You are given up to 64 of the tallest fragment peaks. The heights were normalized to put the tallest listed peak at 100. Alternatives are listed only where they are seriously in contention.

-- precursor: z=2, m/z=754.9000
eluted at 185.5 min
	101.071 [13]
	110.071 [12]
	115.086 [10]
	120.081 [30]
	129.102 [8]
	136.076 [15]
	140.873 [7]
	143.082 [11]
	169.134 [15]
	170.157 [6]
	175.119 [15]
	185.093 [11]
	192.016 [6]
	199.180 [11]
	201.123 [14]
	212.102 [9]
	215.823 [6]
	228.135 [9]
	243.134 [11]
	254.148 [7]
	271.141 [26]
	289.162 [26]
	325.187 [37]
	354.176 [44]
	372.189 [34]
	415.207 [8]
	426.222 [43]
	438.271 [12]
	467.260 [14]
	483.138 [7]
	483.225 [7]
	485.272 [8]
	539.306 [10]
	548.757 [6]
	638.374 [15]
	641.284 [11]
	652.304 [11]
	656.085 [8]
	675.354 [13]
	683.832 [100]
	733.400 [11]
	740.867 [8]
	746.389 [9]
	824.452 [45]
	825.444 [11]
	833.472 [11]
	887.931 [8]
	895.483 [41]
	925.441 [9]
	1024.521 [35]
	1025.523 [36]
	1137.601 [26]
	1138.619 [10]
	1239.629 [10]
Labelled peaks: y1 +R = 175.119; y3 +GG = 289.162; y4 +H = 426.222; y5 +I = 539.306; y6 +V = 638.374; y7 +W = 824.452; y8 +A = 895.483; y9 +E = 1024.521; b1 +(carb)-V = 143.082; b2 +Q = 271.141; b3 +T = 372.189; b4 +L = 485.272; y12-NH3 2+ = 675.354; b3-H2O = 354.176; b4-H2O = 467.260; a1 = 115.086; p-NH3 2+ = 746.389; internal-LE = 243.134; imm. Q = 101.071; imm. H = 110.071; y9 13C = 1025.523
Putative IDs:
#1 (carb)-VQTLEAWVIHGGR (99%)
Formula: C67H105N21O19 | Monoisotopic mass: 1507.7896 Da | Mass error: -2.7 ppm | Share of listed intensity explained: 50% | Backbone bonds with an ion: 11 of 12 | Source protein: ADP-ribosyl cyclase/cyclic ADP-ribose hydrolase 1 (CD38, P28907) | Taxon: Homo sapiens | Measured neutral mass: 1507.785 Da | Order taken from the database: none

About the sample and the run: In terms of species, the sample is from Homo sapiens. Sample conditions: material: prostate tissue, formalin-fixed paraffin-embedded; method: Super-SILAC spike-in standard, SAX fractionation, Q Exactive; extract: whole cell protein extract, FASP digest. For digestion, trypsin was used. For these spectra the fragmentation method was HCD.